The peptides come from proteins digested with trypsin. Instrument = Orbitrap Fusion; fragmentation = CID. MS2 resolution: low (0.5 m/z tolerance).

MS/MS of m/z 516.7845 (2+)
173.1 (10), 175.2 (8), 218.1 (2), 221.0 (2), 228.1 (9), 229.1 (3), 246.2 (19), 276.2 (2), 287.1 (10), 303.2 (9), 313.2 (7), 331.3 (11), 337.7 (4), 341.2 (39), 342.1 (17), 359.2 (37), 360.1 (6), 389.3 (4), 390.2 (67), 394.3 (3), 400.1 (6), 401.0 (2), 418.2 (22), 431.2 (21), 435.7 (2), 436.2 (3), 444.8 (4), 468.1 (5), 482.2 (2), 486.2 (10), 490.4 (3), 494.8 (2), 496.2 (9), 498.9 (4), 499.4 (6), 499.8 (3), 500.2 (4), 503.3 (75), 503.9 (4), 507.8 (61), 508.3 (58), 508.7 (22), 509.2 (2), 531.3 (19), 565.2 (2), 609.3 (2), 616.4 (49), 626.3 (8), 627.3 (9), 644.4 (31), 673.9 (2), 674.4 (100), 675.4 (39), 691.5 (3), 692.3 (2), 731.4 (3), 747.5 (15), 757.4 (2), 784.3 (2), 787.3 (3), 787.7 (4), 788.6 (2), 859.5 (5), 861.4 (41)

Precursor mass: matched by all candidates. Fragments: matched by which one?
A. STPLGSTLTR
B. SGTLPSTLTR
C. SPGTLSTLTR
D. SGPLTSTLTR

B

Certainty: 0.99
Identified fragments: 175.2 = y1 | 218.1 = a3 | 228.1 = b3-H2O | 246.2 = b3 | 276.2 = y2 | 331.3 = a4 | 341.2 = b4-H2O | 359.2 = b4 | 360.1 = b4 M+1 | 389.3 = y3 | 490.4 = y4 | 507.8 = prec-H2O^2 | 626.3 = b7-H2O | 644.4 = b7 | 674.4 = y6 | 675.4 = y6 M+1 | 757.4 = b8